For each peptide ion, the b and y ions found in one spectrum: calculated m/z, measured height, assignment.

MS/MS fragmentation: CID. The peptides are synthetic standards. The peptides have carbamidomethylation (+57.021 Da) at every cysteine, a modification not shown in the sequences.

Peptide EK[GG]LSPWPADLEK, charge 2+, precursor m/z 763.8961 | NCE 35
276.155	3	y2
336.682	2	y6++
372.188	15	b2
389.239	13	y3
428.222	2	b6++
429.721	1	y7++
478.248	2	y8++
485.272	24	b3
504.266	13	y4
512.267	1	b8++
521.764	4	y9++
572.304	13	b4
575.304	5	y5
578.306	2	y10++
626.322	3	b10++
669.357	5	b5
672.356	100	y6
699.375	12	y11++
855.436	13	b6
858.436	11	y7
952.489	2	b7
955.488	90	y8
1023.526	2	b8
1042.520	63	y9
1138.553	6	b9
1155.604	35	y10
1251.637	2	b10
1380.679	5	b11

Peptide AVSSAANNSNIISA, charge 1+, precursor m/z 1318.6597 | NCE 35
601.294	2	b7
715.337	3	b8
718.373	2	y7
802.369	7	b9
832.416	6	y8
903.453	10	y9
916.412	11	b10
974.490	2	y10
1029.496	100	b11
1061.522	7	y11
1142.580	92	b12
1148.554	13	y12
1229.612	53	b13
1247.623	6	y13

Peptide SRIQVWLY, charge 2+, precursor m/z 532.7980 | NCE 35
182.081	26	y1
244.140	1	b2
295.165	25	y2
357.224	1	b3
385.719	6	b6++
442.261	100	b7++
481.245	29	y3
485.283	11	b4
580.313	7	y4
584.352	39	b5
708.372	1	y5
770.431	34	b6
821.456	3	y6
883.515	69	b7

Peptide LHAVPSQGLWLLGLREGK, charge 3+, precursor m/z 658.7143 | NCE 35
251.150	14	b2
322.187	11	b3
386.737	1	y7++
421.256	7	b4
489.278	2	y4
536.319	2	y9++
545.296	4	b10++
592.861	1	y10++
601.838	2	b11++
602.362	3	y5
621.372	27	y11++
728.917	1	y13++
772.468	5	y7
777.444	60	y14++
790.421	1	b8
821.483	1	b15++
826.978	25	y15++
862.496	100	y16++
885.552	5	y8
903.505	2	b9
914.515	1	b17++
1071.631	1	y9
1089.584	1	b10

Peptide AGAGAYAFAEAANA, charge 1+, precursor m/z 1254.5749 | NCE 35
491.225	2	b6
546.252	3	y6
562.262	4	b7
693.320	5	y7
709.330	15	b8
764.357	4	y8
780.367	16	b9
909.410	51	b10
927.421	3	y9
980.447	79	b11
1051.484	100	b12
1055.479	2	y11
1126.516	1	y12
1165.527	71	b13
1183.538	1	y13

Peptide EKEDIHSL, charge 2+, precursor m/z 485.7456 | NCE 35
219.134	51	y2
251.611	16	b4++
258.145	5	b2
356.193	49	y3
357.177	8	y6++
376.682	19	b6++
387.187	14	b3
420.198	100	b7++
421.224	59	y7++
469.277	89	y4
502.214	49	b4
584.304	46	y5
615.298	8	b5
713.346	100	y6
752.357	38	b6
839.389	8	b7

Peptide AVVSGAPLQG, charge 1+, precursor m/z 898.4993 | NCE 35
414.235	100	y4
485.272	21	y5
542.293	7	y6
582.325	2	b7
629.325	21	y7
695.409	27	b8
728.394	17	y8
823.467	74	b9

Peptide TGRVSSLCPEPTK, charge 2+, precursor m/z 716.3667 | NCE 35
248.160	4	y2
315.178	3	b3
345.213	48	y3
414.246	2	b4
422.715	1	y7++
474.256	6	y4
501.278	6	b5
509.747	2	y9++
544.264	4	b10++
559.282	4	y10++
571.309	35	y5
588.310	8	b6
592.790	1	b11++
637.332	6	y11++
643.314	6	b12++
665.843	7	y12++
701.394	34	b7
731.339	9	y6
844.423	9	y7
861.425	48	b8
931.455	8	y8
958.477	5	b9
1018.487	7	y9
1087.520	100	b10
1117.556	8	y10
1184.573	3	b11
1285.620	7	b12

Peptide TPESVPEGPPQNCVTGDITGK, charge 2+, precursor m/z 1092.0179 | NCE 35
514.251	6	b5
691.362	2	y7
693.838	6	y13++
722.348	7	y14++
740.346	3	b7
797.368	2	b8
835.396	58	y16++
884.930	13	y17++
928.446	4	y18++
992.968	8	y19++
1064.504	8	y10
1289.615	6	y12
1386.668	24	y13
1443.690	30	y14
1669.785	100	y16
1765.770	2	b17
1855.885	3	y18
1878.854	3	b18

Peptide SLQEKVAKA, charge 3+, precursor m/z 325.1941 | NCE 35
194.631	1	y4++
201.123	16	b2
258.679	2	y5++
289.187	5	y3
293.663	1	b5++
343.198	3	b6++
378.716	63	b7++
387.229	100	y7++
443.771	17	y8++

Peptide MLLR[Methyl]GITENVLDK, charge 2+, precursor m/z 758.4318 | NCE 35
245.132	6	b2
262.140	23	y2
358.216	6	b3
359.193	3	y6++
375.224	22	y3
400.247	4	b7++
409.716	3	y7++
464.768	4	b8++
466.258	1	y8++
474.292	14	y4
521.789	16	b9++
528.333	17	b4
571.324	34	b10++
579.828	6	y10++
585.354	5	b5
588.335	29	y5
627.866	4	b11++
636.370	17	y11++
685.379	14	b12++
692.912	9	y12++
698.438	34	b6
717.378	23	y6
799.486	9	b7
818.425	13	y7
928.528	52	b8
931.509	6	y8
988.531	27	y9
1042.571	56	b9
1141.640	94	b10
1158.648	2	y10
1254.724	100	b11
1271.732	1	y11
1369.751	91	b12